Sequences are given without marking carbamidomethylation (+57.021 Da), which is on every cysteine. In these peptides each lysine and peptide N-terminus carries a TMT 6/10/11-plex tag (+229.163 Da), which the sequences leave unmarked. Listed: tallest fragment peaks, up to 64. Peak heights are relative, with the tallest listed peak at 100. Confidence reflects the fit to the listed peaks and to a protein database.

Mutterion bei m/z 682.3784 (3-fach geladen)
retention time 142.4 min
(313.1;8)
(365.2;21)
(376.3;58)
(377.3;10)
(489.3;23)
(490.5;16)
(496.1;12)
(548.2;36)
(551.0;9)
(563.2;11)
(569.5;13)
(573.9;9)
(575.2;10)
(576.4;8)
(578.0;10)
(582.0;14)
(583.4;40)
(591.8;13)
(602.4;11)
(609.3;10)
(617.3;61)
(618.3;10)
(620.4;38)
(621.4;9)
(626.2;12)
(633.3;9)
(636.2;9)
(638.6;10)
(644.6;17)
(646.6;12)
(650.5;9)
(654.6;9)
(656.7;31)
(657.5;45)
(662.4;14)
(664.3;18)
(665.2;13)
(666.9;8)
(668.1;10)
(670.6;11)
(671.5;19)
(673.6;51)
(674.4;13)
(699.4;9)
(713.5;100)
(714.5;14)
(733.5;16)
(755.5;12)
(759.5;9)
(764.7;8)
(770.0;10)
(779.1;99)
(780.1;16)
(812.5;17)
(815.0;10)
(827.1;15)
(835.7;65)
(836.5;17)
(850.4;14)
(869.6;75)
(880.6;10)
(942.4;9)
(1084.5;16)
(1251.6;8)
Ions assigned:
376.3 → y1 +K
489.3 → y2 +L
620.4 → y3 +M
733.5 → y4 +I
880.6 → y5 +M[Oxidation]
548.2 → b7++
583.4 → b8++ +A
656.7 → b9++ +M[Oxidation]
713.5 → b10++ +I
779.1 → b11++ +M
835.7 → b12++ +L
602.4 → y3-H2O
770.0 → b11-H2O++
377.3 → y1 M+1
621.4 → y3 M+1
Top candidate: ENTYPFLAM[Oxidation]IMLK
How sure: 0.90
Modifications: oxidation on M9
Monoisotopic mass: 2044.1143 Da
Mass error: -0.4 ppm
Matched intensity: 42%
Source protein: FAS-associated factor 2 (FAF2, Q96CS3)
Organism: Homo sapiens
Precursor neutral mass: 2044.113 Da
Order not shown by the fragments: E1-L7

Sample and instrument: The specimen is from Homo sapiens. Sample conditions: fraction: 5. Protein cleavage by trypsin. Spectra were recorded on Orbitrap Fusion Lumos using CID fragmentation. Fragment m/z values are accurate only to about 0.5.